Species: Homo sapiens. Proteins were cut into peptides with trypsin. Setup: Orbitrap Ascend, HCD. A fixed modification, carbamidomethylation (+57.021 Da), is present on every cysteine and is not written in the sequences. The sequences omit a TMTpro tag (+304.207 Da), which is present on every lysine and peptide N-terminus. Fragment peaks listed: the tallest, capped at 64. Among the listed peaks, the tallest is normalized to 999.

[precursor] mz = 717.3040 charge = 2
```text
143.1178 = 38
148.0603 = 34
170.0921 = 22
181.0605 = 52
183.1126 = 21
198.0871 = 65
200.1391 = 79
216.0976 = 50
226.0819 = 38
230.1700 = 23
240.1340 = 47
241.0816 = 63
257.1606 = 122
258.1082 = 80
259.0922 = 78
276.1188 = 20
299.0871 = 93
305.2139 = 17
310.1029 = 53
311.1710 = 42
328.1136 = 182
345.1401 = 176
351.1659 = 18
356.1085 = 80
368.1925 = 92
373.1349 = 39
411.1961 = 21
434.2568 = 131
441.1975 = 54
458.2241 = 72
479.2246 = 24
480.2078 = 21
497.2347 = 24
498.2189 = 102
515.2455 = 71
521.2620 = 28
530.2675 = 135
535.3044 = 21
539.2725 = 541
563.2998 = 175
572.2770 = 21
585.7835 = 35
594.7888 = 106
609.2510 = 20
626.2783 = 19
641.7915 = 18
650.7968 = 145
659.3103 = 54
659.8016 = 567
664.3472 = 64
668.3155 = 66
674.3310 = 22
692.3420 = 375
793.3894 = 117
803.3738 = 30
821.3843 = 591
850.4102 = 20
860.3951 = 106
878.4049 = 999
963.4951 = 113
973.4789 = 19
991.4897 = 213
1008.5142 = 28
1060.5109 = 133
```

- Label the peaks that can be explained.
  b5 = 878.4049 | b4 = 821.3843 | b3 = 692.3420 | b6 = 991.4897 | y3-H3PO4 = 345.1401 | b2 = 563.2998 | b7-H3PO4 = 1060.5109 | b1 = 434.2568 | a4 = 793.3894 | a6 = 963.4951 | b5-H2O = 860.3951 | y2-H2O = 258.1082 | y2-NH3 = 259.0922 | y4-H3PO4 = 458.2241 | y5-H3PO4 = 515.2455 | prec-H3PO4^2 = 668.3155 | a3 = 664.3472 | y1 = 148.0603 | b4-H2O = 803.3738 | b3-H2O = 674.3310 | a2 = 535.3044 | y2 = 276.1188 | a5 = 850.4102 | b6-H2O = 973.4789 | cleaved tag = 305.2139

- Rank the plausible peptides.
  EEEEGIS[Phospho]QE - 0.99

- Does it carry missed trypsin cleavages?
  None present.

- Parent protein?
  High mobility group protein HMG-I/HMG-Y (HMGA1, P17096), residues 93 to 101.